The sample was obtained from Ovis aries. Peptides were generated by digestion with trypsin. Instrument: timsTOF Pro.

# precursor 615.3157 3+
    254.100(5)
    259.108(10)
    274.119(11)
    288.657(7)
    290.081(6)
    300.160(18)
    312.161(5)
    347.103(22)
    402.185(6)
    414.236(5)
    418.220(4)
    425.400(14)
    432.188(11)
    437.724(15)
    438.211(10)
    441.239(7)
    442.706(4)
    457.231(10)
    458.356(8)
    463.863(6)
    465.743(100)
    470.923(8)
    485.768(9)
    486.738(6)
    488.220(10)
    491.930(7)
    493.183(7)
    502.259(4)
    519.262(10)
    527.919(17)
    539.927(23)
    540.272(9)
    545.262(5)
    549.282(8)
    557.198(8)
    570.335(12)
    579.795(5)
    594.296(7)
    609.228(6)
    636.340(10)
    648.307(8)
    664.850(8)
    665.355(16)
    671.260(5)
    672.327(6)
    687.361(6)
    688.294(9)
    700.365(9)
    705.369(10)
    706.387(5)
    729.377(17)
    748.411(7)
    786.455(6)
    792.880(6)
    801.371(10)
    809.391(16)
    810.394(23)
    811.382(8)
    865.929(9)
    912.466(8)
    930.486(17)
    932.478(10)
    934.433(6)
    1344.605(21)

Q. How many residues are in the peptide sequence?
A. Residues: 15.

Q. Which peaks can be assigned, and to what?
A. 347.103 is int(C[Carbamidomethyl]EG) | 457.231 is y7-NH3++ | 465.743 is y7++ | 539.927 is y13+++ | 579.795 is y9++ | 636.340 is y10++ | 664.850 is y11++ | 687.361 is y5-H2O | 705.369 is y5 | 729.377 is y12++ | 809.391 is y13++ | 865.929 is y14++ | 912.466 is y7-H2O | 930.486 is y7

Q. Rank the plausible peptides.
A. LLC[Carbamidomethyl]EGLLDPQC[Carbamidomethyl]RLEK
Assignment confidence: firm